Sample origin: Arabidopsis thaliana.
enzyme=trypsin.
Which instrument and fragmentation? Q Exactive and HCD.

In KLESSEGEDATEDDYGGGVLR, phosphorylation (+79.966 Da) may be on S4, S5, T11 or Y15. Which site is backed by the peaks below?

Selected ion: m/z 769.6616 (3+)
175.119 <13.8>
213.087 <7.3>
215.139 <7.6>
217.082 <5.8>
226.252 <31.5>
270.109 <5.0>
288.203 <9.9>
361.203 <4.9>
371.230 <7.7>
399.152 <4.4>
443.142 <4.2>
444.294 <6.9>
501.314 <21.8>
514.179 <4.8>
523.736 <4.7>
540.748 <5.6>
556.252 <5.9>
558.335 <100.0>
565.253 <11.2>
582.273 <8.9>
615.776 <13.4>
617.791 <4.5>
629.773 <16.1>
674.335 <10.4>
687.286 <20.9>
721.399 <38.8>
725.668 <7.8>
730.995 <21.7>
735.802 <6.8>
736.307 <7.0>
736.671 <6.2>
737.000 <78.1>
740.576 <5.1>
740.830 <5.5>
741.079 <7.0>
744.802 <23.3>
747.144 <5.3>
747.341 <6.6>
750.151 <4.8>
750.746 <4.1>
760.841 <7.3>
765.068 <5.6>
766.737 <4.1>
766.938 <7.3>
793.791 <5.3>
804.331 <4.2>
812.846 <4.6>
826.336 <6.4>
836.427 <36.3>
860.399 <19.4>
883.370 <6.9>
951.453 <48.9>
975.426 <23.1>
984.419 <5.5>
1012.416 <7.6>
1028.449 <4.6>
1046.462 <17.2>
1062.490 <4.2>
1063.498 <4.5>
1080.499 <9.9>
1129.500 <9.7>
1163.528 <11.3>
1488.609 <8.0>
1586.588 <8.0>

The site is T11, that is, KLESSEGEDAT[Phospho]EDDYGGGVLR. A fit to y7 at 721.399, y8 at 836.427 and y9 at 951.453 is obtained with T11 and not with Y15. When tested against b8 at 860.399, b9 at 975.426 and b10 at 1046.462, the placement at T11 holds and the placement at S5 does not. b8 at 860.399, b9 at 975.426 and b10 at 1046.462 can be explained by T11 but not by S4.

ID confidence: very high
Annotation: y1 175.12; internal ES 217.08; y2 288.20; y7 2+ 361.20; b3 371.23; y4 444.29; y5 501.31; b10 2+ 523.74; y10 2+ 540.75; y6 558.34; b11-H3PO4 2+ 565.25; y11-H3PO4 2+ 582.27; y12-H3PO4 2+ 617.79; b12-H3PO4 2+ 629.77; b6 674.34; b13-H3PO4 2+ 687.29; y7 721.40; precursor-H3PO4 3+ 737.00; b14-H3PO4 2+ 744.80; b14 2+ 793.79; b15-H3PO4 2+ 826.34; y8 836.43; b8 860.40; y9 951.45; b9 975.43; b10-H2O 1028.45; b10 1046.46; y10-H2O 1062.49; y10-H2O isotope 1063.50; y10 1080.50; b11-H3PO4 1129.50; y11-H3PO4 1163.53; b14-H3PO4 1488.61; b14 1586.59